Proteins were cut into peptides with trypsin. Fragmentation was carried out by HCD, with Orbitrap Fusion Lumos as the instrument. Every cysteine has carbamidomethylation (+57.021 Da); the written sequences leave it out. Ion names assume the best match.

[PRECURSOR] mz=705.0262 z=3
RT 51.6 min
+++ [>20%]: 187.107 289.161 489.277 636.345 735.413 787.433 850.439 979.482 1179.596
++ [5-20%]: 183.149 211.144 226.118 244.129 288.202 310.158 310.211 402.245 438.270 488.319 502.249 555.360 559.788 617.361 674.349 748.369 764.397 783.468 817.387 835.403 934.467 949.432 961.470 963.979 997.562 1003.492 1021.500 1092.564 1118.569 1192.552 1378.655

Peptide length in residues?
19 residues long.

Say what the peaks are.
187.107 (b2); 244.129 (int. DK); 289.161 (y3); 402.245 (y4); 489.277 (y5); 502.249 (b9-18^2); 636.345 (y6); 674.349 (b6); 735.413 (y7); 787.433 (b7); 850.439 (y8); 934.467 (b8); 961.470 (y9-18); 963.979 (y17^2); 979.482 (y9); 1003.492 (b9-18); 1021.500 (b9); 1092.564 (y10); 1179.596 (y11); 1378.655 (b12)

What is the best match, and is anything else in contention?
SVDKPFLM(+15.99)SIEDVFSIGGR (99%)

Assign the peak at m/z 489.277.
mz=489.277; ion=y5; description=the last 5 residues (SIGGR), charge 1+